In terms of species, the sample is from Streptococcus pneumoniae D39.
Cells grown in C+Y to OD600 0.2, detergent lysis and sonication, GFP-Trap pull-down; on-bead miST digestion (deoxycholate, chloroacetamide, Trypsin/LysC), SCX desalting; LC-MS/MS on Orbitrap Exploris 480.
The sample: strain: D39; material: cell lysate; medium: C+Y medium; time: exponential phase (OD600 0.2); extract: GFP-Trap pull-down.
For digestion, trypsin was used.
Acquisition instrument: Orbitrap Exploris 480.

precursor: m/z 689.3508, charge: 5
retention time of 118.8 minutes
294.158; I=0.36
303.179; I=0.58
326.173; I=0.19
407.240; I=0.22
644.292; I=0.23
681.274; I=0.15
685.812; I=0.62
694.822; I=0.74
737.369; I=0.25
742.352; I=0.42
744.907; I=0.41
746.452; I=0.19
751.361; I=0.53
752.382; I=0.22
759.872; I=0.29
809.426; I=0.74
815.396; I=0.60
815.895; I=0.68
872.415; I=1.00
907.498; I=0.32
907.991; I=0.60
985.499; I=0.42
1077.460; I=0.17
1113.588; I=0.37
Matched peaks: y2 at 303.179, y7 at 872.415, y8 at 985.499, y9 at 1113.588, y12(2+) at 744.907, y13(2+) at 809.426, y15(2+) at 907.498, b3 at 294.158, b4 at 407.240, b11(2+) at 644.292, b12(2+) at 694.822, b13(2+) at 751.361, b14(2+) at 815.396, b12-H2O(2+) at 685.812, b13-H2O(2+) at 742.352, internal PVE at 326.173, b14(2+) isotope at 815.895
Sequence: VGHIGMYRDEETLQPVEYLVKLPEDIDQR - highly likely
Modified residues: none | Molecular formula: C152H240N40O49S | Precursor error: -1.8 ppm